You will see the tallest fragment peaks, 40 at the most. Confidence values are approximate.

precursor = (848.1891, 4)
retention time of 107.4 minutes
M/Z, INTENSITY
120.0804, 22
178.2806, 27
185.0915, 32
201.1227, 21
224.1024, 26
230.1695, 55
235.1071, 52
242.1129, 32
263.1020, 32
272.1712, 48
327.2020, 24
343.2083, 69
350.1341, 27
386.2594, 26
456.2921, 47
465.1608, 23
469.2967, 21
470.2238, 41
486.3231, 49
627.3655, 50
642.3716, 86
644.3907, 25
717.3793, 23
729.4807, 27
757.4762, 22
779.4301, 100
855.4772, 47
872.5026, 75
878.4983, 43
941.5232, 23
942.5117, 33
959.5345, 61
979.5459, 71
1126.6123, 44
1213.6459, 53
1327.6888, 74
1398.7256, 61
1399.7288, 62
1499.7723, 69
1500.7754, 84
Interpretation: QK(tmt)TGLDSPSGIDFSDITANSFTVHWIAPR (secure)
Theoretical neutral mass: 3388.7255 Da
Share of listed intensity explained: 94%
Cleavages seen: 17 of 28
Explained peaks: 120.0804 [imm(F)], 185.0915 [int SP], 201.1227 [int TV], 224.1024 [int PSG-H2O], 230.1695 [tag ion], 235.1071 [int FS], 242.1129 [int PSG], 263.1020 [int DF], 272.1712 [y2], 343.2083 [y3], 350.1341 [int DFS], 456.2921 [y4], 465.1608 [int DFSD], 469.2967 [b2-NH3], 470.2238 [int PSGID], 486.3231 [b2], 627.3655 [b4-NH3], 642.3716 [y5], 644.3907 [b4], 729.4807 [a5], 757.4762 [b5], 779.4301 [y6], 855.4772 [b6-NH3], 872.5026 [b6], 878.4983 [y7], 941.5232 [b7-H2O], 942.5117 [b7-NH3], 959.5345 [b7], 979.5459 [y8], 1126.6123 [y9], 1213.6459 [y10], 1327.6888 [y11], 1398.7256 [y12], 1399.7288 [y12 isotope], 1499.7723 [y13], 1500.7754 [y13 isotope]

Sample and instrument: Species in the dataset: Canis lupus familiaris and Angiostrongylus vasorum. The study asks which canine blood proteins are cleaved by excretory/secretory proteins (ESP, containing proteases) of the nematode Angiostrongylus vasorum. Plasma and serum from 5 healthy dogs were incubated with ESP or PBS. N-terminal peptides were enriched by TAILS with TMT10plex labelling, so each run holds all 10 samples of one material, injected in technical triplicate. Sample conditions: material: serum; health: healthy; tmt channels: Angiostrongylus vasorum ESP-treated and PBS control, 5 dogs each; extract: post-polymer N-terminal peptides (TAILS). Enzyme: trypsin. Spectra were recorded on Orbitrap Fusion Lumos using HCD fragmentation.